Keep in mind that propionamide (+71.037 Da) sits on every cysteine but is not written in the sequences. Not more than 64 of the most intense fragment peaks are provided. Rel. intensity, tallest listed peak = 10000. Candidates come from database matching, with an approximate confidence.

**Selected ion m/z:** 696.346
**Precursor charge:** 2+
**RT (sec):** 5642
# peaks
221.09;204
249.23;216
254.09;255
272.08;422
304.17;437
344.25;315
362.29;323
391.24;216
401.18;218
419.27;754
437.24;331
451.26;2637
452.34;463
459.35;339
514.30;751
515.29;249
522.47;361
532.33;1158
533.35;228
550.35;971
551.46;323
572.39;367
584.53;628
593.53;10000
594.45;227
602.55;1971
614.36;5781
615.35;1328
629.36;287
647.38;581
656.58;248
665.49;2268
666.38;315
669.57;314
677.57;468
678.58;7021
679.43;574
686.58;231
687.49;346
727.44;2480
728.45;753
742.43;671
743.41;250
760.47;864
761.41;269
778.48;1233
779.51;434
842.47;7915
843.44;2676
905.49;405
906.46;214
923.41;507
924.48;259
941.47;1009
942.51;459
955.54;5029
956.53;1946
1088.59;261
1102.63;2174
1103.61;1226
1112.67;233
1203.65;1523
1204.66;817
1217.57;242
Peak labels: [(304.17, "y2+"), (419.27, "b4-H2O+"), (437.24, "b4+"), (451.26, "y3+"), (452.34, "y3+ M+1"), (532.33, "b5-H2O+"), (533.35, "b5-H2O+ M+1"), (550.35, "b5+"), (551.46, "b5+ M+1"), (593.53, "y9-H2O++"), (602.55, "y9++"), (614.36, "y4+"), (615.35, "y4+ M+1"), (647.38, "b6-H2O+"), (665.49, "b6+"), (666.38, "b6+ M+1"), (687.49, "prec-H2O++"), (727.44, "y5+"), (728.45, "y5+ M+1"), (760.47, "b7-H2O+"), (761.41, "b7-H2O+ M+1"), (778.48, "b7+"), (779.51, "b7+ M+1"), (842.47, "y6+"), (843.44, "y6+ M+1"), (923.41, "b8-H2O+"), (924.48, "b8-H2O+ M+1"), (941.47, "b8+"), (942.51, "b8+ M+1"), (955.54, "y7+"), (956.53, "y7+ M+1"), (1088.59, "b9+"), (1102.63, "y8+"), (1103.61, "y8+ M+1"), (1203.65, "y9+"), (1204.66, "y9+ M+1"), (1217.57, "b10+")]
Plausible peptides:
1. TSTFLDIYFER - 0.99
Modifications: none
Theoretical neutral mass: 1390.6769 Da
Intensity explained: 79%
Protein match: Formate acetyltransferase (plfB, Q189V5)
Observed mass: 1390.677 Da

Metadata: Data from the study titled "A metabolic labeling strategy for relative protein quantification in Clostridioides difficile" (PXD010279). Biological source: Clostridioides difficile 630. Conditions of this sample: strain: 630Δerm; material: cells; extract: cytosolic protein fraction; medium: brain heart infusion (BHI) complex medium; time: late exponential phase; internal standard: 15N-labelled cells grown on 15N-CDCM. The protein sample was treated with trypsin for digestion. Instrument: LTQ Orbitrap Velos, CID. Fragment tolerance: 0.5 m/z.